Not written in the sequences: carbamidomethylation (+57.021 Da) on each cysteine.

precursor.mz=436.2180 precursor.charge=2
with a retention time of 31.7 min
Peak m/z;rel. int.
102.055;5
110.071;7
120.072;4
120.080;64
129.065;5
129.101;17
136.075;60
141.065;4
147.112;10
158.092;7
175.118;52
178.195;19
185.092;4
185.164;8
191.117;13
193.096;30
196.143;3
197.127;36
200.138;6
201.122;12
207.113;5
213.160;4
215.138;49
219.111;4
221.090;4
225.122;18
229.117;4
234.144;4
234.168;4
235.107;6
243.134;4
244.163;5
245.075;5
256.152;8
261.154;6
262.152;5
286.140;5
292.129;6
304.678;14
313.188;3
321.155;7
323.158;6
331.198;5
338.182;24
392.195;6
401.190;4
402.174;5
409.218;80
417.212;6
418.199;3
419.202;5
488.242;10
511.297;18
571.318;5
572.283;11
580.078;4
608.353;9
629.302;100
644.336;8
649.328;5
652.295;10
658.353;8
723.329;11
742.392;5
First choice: ELGYAYR - very strong, 99%
Protein: Peroxisomal acyl-coenzyme A oxidase 2 (ACOX2, Q99424)
Protein positions: 102-108
Measured neutral mass: 870.421 Da
Order not fixed by the main ion series: none
Fragment ions:
a1: 102.055
immonium Y: 136.075
y1-17: 158.092
y1: 175.118
internal GY-28: 193.096
internal YA-28: 207.113
a2: 215.138
internal GY: 221.090
b2-18: 225.122
internal YA: 235.107
b2: 243.134
internal GYA: 292.129
y2-17: 321.155
y2: 338.182
y3-17: 392.195
y3: 409.218
y4: 572.283
y5: 629.302
y6: 742.392

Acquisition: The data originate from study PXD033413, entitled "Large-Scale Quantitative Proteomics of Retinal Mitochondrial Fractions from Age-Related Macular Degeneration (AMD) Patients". The biological material was derived from Homo sapiens. Experimental condition: material: retinal pigment epithelium, organelle-enriched fraction; clinical group: early AMD (Minnesota Grading System stage 2). Proteolytic enzyme: trypsin. MS used: Orbitrap Fusion Lumos.